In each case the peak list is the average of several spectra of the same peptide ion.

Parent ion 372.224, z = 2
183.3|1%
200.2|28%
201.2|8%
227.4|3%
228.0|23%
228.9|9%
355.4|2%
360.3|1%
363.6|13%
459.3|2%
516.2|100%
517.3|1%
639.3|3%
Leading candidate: NIGVNVK
Confidence in the match: confident
Mods: none
Molecular formula: C32H58N10O10
Monoisotopic mass: 742.4337 Da
Matched intensity: 79%
Bond coverage: 2 of 6
Organism: Escherichia coli
Fragment ions:
360.3,y3
516.2,y5
228.0,b2
200.2,a2
517.3,y5 isotope

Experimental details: Source species: Escherichia coli. Tandem mass spectra were obtained by CID. Expect fragment mass errors of up to 0.5 m/z.